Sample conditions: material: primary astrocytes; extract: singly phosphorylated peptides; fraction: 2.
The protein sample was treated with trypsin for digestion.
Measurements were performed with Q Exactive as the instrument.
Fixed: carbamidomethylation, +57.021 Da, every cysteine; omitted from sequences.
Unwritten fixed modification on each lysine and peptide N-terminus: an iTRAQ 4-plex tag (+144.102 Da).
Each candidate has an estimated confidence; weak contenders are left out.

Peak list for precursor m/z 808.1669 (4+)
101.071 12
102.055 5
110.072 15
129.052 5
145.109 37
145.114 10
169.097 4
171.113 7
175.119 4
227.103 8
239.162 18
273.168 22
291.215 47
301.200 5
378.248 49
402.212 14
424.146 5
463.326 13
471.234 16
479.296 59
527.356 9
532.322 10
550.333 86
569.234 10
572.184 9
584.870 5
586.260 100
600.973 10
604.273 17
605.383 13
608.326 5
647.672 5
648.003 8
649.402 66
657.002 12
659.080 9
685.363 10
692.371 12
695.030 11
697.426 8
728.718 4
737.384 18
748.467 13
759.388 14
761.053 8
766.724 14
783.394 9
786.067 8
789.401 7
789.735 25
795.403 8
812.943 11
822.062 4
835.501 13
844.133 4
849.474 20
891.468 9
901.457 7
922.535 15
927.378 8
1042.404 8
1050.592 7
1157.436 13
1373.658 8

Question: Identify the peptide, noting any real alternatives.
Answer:
1. QES(ph)DPEDDDVKKPALQSSVVATSK, 0.99

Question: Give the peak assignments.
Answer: y1 at 291.215 | y2 at 378.248 | y3 at 479.296 | y4 at 550.333 | y5 at 649.402 | y6 at 748.467 | y7 at 835.501 | y8 at 922.535 | y9 at 1050.592 | y15+++ at 659.080 | y16+++ at 697.426 | y20+++ at 849.474 | b1 at 273.168 | b2 at 402.212 | y4-H2O at 532.322 | b3-H3PO4 at 471.234 | b4-H3PO4 at 586.260 | b7-H3PO4 at 927.378 | b8-H3PO4 at 1042.404 | b9-H3PO4 at 1157.436 | PA internal at 169.097 | VA internal at 171.113 | PE internal at 227.103 | PEDDD internal at 572.184 | Q immonium at 101.071 | E immonium at 102.055 | cleaved tag at 145.109

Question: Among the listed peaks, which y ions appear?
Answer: y1, y2, y3, y4, y5, y6, y7, y8, y9, y15, y16 and y20.

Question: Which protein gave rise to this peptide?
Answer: Pinin (Pnn, O35691), residues 98 to 121.